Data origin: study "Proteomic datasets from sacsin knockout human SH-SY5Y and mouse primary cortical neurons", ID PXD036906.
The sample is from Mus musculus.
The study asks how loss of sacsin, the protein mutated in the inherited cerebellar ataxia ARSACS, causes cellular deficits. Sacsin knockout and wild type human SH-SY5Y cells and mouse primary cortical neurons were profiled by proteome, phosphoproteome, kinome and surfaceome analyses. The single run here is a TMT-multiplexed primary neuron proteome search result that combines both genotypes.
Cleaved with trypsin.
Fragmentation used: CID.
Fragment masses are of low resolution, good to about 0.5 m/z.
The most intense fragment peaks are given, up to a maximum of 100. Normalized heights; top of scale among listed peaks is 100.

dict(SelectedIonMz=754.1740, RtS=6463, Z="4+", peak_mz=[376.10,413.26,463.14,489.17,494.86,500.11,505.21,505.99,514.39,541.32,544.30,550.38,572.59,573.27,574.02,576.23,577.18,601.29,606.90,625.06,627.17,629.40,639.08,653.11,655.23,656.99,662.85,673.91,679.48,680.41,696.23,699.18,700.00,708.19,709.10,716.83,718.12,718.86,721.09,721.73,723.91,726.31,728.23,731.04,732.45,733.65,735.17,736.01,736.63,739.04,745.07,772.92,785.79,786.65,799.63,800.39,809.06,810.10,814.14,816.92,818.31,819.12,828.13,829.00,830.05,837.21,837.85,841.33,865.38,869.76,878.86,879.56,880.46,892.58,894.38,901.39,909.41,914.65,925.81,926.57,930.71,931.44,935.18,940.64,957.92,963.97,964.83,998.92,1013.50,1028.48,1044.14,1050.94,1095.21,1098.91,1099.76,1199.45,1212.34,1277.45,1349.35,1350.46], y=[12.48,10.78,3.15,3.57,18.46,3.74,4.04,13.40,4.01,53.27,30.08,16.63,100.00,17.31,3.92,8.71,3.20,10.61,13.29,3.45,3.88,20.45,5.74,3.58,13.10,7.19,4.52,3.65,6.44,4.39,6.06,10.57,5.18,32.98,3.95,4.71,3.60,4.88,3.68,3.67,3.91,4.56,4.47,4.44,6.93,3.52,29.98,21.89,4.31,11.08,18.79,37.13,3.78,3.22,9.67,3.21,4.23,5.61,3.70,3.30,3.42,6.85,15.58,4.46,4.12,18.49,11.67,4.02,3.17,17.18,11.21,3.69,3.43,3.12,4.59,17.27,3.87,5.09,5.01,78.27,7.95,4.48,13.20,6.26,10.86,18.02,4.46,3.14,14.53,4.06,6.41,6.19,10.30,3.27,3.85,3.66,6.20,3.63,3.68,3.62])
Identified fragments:
376.10	y1
413.26	y5^2
494.86	y6^2
544.30	y7^2
550.38	b8^2
606.90	b9^2
629.40	y9^2
708.19	y11^2
772.92	y12^2
837.85	y13^2
878.86	b14^2
901.39	y14^2
926.57	b15-H2O^2
957.92	y15^2
963.97	b16^2
1013.50	b17^2
1028.48	b7
1044.14	y17^2
1095.21	b18^2
1099.76	b8
Proposed sequence: [TMT6plex]-NLQTQLTALQEEGTLGVYHAQLK[TMT6plex] 99%
Monoisotopic mass: 3012.6650 Da
Backbone bonds with an ion: 12 of 22
Measured neutral mass: 3012.667 Da
Residues whose order the peaks leave open: N1-L6, G13-T14, L15-G16, H19-L22